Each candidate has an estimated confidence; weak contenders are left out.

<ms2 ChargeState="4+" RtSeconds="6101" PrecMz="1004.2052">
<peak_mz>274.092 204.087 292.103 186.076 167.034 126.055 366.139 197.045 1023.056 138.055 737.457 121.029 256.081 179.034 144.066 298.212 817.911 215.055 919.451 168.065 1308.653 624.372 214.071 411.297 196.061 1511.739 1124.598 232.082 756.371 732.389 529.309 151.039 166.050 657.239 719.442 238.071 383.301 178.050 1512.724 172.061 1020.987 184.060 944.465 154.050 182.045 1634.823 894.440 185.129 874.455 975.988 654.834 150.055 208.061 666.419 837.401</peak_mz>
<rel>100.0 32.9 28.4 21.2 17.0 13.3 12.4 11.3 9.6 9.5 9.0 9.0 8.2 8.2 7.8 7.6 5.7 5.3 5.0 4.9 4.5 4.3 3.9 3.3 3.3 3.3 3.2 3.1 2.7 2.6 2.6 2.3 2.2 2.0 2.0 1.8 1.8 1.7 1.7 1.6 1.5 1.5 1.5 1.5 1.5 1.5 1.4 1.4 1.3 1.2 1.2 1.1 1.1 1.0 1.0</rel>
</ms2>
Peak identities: nothing assigned
Proposed peptides: unknown

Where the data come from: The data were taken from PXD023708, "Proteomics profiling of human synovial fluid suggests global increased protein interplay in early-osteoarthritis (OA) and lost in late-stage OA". Origin (species): Homo sapiens. Sample details: material: synovial fluid; clinical group: knee osteoarthritis. The proteins were cleaved with trypsin. The fragmentation method was HCD, and the measurements were made on Q Exactive HF-X.